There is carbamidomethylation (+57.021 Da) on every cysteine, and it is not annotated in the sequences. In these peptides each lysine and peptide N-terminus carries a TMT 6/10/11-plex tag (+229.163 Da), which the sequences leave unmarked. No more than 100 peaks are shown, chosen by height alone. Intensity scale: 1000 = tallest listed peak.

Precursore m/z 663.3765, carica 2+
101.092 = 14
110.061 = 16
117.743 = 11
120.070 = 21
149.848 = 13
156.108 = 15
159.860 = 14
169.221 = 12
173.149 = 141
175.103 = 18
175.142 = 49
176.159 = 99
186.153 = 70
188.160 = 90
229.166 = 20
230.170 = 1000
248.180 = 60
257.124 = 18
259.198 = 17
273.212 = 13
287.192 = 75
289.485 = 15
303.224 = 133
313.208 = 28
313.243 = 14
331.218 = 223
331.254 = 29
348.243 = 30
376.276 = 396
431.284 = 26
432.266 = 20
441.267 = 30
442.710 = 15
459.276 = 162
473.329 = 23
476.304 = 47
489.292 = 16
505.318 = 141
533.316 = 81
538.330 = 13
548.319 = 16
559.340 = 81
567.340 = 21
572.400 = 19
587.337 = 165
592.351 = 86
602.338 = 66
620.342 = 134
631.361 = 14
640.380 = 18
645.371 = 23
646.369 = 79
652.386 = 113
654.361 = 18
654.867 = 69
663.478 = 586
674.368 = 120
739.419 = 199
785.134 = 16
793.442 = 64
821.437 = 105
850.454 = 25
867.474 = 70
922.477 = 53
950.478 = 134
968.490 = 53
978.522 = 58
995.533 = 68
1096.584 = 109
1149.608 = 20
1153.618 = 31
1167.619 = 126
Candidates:
#1 TQQSFEK (99%)
PTMs: only the fixed ones; Molecular formula: C53[13C]8H98N12[15N]2O18; Intensity explained: 58%; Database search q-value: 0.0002; Taxon: Homo sapiens
Fragment matches: cleaved tag 230.170; int QQ 257.124; a1 303.224; b1 331.218; y1 376.276; a2 431.284; b2-H2O 441.267; b2 459.276; y2 505.318; a3 559.340; b3 587.337; a4 646.369; y3 652.386; p-NH3^2 654.867; b4 674.368; y4 739.419; a5 793.442; b5 821.437; y5-NH3 850.454; y5 867.474; a6 922.477; b6 950.478; y6 995.533

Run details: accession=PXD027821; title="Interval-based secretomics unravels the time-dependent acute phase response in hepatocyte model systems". Source species: Homo sapiens. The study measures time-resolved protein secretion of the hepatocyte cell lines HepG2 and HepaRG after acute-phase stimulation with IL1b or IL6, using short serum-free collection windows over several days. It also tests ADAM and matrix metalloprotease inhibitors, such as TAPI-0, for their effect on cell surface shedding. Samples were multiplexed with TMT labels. Experimental condition: material: secretome (cell culture supernatant). Proteins were cut into peptides with trypsin. What were the spectra measured on? Q Exactive.